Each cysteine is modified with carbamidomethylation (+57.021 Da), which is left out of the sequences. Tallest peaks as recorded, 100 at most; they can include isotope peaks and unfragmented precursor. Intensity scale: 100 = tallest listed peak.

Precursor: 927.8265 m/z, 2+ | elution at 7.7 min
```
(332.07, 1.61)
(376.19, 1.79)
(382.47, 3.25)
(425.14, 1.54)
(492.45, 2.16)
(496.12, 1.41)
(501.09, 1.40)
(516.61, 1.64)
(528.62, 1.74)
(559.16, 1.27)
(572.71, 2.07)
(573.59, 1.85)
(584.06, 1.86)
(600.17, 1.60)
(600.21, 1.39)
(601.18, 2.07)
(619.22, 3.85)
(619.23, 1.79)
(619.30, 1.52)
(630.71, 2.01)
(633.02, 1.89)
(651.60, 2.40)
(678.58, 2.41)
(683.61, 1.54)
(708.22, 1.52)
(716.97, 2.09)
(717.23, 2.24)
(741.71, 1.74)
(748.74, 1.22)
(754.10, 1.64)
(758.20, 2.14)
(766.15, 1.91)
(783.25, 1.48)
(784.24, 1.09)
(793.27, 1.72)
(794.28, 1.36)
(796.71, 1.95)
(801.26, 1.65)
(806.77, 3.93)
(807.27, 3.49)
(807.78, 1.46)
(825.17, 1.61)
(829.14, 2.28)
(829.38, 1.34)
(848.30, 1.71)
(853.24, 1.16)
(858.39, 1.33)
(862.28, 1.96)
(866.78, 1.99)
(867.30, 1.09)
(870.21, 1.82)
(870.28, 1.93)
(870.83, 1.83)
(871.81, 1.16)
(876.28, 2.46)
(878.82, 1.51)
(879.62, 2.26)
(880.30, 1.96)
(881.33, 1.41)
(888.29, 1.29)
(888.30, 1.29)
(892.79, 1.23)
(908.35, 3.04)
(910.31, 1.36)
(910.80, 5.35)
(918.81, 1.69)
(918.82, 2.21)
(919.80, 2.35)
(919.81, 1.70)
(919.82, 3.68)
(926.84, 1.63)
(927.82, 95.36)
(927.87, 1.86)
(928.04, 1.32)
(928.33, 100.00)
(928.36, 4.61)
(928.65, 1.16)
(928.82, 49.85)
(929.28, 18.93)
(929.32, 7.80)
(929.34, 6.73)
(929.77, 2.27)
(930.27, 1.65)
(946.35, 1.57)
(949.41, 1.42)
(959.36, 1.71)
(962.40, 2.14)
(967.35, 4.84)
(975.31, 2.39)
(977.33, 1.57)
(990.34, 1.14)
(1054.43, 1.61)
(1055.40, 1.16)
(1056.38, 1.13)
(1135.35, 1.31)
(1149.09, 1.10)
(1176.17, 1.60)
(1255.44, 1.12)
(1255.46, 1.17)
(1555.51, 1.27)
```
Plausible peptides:
1. NQGGY(+79.97)GGSSSSSSY(+79.97)GSGR | moderate, 70%
2. NQGGY(+79.97)GGSSSSSSYGS(+79.97)GR | very weak, 5%
3. NQGGY(+79.97)GGSSSSSS(+79.97)YGSGR | very weak, 5%
The peaks do not settle the modification site.
Peak assignments for the leading candidate:
- 376.19: y4
- 600.17: b5
- 619.22: y5
- 619.23: y13-H2O^2
- 783.25: b8-H2O
- 784.24: b8-H2O 13C
- 801.26: b8
- 806.77: y16^2
- 807.27: y16^2 13C
- 807.78: y16^2 13C2
- 862.28: y17-NH3^2
- 870.28: b9-H2O
- 878.82: prec-H3PO4^2
- 880.30: y8
- 888.29: b9
- 918.82: prec-H2O^2
- 927.82: prec^2
- 928.33: prec^2 13C
- 928.82: prec^2 13C2
- 929.32: prec^2 13C3
- 967.35: y9
- 975.31: b10
- 1255.46: y13
- 1555.51: y15

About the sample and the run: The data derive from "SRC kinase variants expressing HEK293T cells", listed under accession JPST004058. The biological material was derived from Homo sapiens. Experimental condition: strain: HEK293T; material: cell lysate; extract: TiO2 phosphopeptide enrichment. Protein cleavage by trypsin.